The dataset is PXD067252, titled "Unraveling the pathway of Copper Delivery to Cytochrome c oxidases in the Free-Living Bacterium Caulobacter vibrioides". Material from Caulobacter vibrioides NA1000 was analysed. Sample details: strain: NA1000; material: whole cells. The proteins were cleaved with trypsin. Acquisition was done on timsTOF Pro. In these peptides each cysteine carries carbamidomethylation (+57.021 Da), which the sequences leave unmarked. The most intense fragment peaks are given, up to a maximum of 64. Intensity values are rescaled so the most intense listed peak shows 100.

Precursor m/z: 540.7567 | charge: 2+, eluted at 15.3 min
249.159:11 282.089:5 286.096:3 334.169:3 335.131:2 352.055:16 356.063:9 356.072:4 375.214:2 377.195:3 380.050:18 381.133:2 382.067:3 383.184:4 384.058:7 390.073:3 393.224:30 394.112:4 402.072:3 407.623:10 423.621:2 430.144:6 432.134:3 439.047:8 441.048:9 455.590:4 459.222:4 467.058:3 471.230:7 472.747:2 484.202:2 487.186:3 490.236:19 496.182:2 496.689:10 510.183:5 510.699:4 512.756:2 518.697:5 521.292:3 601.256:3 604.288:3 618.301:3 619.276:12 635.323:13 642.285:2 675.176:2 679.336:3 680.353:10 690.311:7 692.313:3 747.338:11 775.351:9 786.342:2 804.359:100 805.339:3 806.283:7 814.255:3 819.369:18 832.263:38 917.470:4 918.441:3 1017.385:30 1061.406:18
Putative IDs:
  YLGGAEGSGNR (near certain, 99%)
PTMs: none | Molecular formula: C44H69N15O17 | Monoisotopic mass: 1079.4996 Da | Error: -0.7 ppm | Intensity explained: 30% | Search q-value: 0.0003 | From protein: TonB-dependent outer membrane receptor (CCNA_01695, A0A0H3C771) | Species: Caulobacter vibrioides | Neutral mass: 1079.499 Da
Assigned peaks: [(249.159, "a2"), (459.222, "y10²⁺"), (490.236, "y5"), (619.276, "y6"), (690.311, "y7"), (747.338, "y8"), (786.342, "y9-H2O"), (804.359, "y9")]